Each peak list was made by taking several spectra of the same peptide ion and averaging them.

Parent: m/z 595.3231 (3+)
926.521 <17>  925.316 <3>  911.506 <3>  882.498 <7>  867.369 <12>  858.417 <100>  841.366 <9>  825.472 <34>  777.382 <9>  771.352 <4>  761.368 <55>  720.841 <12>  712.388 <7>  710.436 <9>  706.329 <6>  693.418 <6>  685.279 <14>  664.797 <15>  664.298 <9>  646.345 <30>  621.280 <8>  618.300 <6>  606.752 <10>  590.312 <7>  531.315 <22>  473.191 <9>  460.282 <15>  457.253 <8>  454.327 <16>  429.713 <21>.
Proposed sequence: LKVLANADTPDDALTAR
How sure: very strong
Next best: none
Modified residues: none; Protein: Pyruvate, phosphate dikinase 1, chloroplastic (PPDK1, P11155); Residues: 608-624; Species: Zea mays
Matched peaks:
460.28: y4+
531.32: y5+ +A
646.35: y6+ +D
761.37: y7+ +D
858.42: y8+ +P
429.71: y8++
454.33: b4+
710.44: b7+ +ANA
825.47: b8+ +D
926.52: b9+ +T
621.28: y12-H2O++
693.42: b7-NH3+
618.30: b12-H2O++

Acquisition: The sample comes from Zea mays. Precursors were fragmented using CID.